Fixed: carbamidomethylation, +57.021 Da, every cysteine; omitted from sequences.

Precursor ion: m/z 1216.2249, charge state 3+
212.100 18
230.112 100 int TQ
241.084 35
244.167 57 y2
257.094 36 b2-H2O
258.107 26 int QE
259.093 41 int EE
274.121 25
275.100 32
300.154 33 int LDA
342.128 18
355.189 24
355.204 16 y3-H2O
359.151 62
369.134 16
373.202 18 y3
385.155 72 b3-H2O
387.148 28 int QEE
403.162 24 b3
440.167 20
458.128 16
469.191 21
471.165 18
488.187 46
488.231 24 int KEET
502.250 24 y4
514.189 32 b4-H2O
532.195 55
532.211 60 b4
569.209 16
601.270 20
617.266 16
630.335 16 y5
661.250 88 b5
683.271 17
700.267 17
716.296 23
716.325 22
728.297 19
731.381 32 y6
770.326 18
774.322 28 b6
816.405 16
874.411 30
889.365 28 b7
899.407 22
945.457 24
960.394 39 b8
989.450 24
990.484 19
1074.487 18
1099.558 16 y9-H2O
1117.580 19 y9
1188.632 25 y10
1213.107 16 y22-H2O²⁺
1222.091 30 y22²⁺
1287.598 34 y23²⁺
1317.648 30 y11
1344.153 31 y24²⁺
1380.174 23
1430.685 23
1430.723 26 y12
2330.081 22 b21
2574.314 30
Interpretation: (ac)-MTQEELDALMNGGDLENLEALEAKEETKEEPK (confidence 99%)
Calculated monoisotopic mass: 3645.6914 Da; Explained intensity: 57%; Cleavages seen: 17 of 31; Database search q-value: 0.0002; Observed mass: 3645.653 Da

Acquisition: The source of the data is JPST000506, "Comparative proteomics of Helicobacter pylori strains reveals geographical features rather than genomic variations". Conditions of this sample: organism: Helicobacter pylori. Proteins were cut into peptides with trypsin.